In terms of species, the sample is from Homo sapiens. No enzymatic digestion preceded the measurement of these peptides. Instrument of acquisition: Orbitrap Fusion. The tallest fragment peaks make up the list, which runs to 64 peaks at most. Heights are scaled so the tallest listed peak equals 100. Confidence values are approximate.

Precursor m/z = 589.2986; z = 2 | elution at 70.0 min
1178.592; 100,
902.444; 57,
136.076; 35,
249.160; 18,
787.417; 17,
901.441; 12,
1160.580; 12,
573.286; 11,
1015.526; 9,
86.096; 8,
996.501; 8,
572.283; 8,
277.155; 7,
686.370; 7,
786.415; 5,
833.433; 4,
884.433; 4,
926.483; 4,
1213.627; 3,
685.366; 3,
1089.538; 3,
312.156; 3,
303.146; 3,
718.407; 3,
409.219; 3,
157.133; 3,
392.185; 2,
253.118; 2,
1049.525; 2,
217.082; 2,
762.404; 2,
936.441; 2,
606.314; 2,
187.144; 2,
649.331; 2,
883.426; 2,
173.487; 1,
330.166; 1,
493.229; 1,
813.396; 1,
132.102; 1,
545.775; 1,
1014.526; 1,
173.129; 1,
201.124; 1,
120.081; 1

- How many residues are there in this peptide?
  Residues: 9.

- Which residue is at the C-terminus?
  A, alanine.

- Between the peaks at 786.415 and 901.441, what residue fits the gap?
  Between the peaks lies a gap of 115.026, matching aspartate (D), for which the residue mass is 115.027.

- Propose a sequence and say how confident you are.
  YLDTLYRYA [99%]

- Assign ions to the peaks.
  86.10 immonium L/I
136.08 immonium Y
249.16 a2
253.12 y2
277.16 b2
312.16 internal LDT-18
330.17 internal LDT
392.19 b3
409.22 y3
493.23 b4
572.28 y4
606.31 b5
685.37 y5
786.42 y6
883.43 y7-18
901.44 y7
1014.53 y8

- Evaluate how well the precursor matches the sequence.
  Calc. m/z 589.2980, error +1.0 ppm.

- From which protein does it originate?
  Eukaryotic translation initiation factor 3 subunit E (EIF3E, P60228), residues 127 to 135.

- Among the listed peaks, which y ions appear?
  y2, y3, y4, y5, y6, y7 and y8.